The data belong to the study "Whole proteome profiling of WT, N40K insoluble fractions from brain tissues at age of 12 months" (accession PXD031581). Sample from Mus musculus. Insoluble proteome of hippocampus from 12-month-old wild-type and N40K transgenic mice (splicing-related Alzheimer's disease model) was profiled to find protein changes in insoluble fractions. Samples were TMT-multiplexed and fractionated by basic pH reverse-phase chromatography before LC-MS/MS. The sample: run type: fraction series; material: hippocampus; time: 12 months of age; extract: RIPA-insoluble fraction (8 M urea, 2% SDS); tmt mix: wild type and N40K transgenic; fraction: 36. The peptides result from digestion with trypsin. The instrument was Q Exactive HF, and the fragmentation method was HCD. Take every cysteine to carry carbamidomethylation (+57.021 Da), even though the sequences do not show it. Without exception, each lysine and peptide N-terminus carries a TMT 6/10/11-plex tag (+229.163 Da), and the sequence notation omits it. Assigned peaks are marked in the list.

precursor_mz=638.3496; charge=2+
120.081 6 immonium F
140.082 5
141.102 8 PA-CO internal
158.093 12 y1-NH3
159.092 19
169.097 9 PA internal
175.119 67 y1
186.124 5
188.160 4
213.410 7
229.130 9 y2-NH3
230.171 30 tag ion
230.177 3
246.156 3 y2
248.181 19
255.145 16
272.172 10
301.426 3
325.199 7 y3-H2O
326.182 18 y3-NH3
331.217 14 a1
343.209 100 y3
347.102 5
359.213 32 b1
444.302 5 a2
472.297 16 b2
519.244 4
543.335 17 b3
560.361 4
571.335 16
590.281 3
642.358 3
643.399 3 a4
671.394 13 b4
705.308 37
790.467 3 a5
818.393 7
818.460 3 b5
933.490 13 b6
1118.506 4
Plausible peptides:
1. ELAQFDPAR [near certain]
Precursor error: +1.9 ppm
Explained intensity: 69%
Backbone bonds with an ion: 8 of 8
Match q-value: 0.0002
Protein match: Immunoglobulin-like domain-containing receptor 2 (Ildr2, B5TVM2)
Protein positions: 333-341
Taxon: Mus musculus